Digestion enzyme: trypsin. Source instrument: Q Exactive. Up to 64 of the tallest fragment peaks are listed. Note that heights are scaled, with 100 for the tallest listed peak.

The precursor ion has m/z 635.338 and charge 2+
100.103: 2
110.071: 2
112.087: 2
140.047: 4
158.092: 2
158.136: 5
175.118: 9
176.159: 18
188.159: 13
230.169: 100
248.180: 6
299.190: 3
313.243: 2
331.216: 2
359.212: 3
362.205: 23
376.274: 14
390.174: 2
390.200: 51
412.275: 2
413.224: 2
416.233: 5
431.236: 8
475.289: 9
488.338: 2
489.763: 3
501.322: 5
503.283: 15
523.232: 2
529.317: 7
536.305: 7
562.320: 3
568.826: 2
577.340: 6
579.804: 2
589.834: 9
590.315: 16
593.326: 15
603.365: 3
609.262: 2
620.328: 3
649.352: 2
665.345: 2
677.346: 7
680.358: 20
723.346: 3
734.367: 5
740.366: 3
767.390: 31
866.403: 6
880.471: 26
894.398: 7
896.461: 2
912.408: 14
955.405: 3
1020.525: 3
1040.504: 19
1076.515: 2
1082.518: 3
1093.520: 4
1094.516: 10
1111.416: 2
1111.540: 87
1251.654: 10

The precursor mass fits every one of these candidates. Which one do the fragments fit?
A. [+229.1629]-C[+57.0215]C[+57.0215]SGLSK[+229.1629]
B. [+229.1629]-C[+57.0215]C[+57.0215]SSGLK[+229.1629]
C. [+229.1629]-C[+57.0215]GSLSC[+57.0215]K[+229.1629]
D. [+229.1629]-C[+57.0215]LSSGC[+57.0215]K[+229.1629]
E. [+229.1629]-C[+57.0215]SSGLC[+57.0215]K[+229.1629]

Candidate D: [+229.1629]-C[+57.0215]LSSGC[+57.0215]K[+229.1629]. For the b and y ions, the match counts are 4 for A, 4 for B, 6 for C, 12 for D and 6 for E.

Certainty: almost certain, 99%
What each peak is: 376.274 y1 | 536.305 y2 | 593.326 y3 | 680.358 y4 | 767.390 y5 | 880.471 y6 | 390.200 b1 | 503.283 b2 | 590.315 b3 | 677.346 b4 | 734.367 b5 | 894.398 b6 | 362.205 a1 | 475.289 a2 | 562.320 a3 | 649.352 a4 | 866.403 a6 | 230.169 tag ion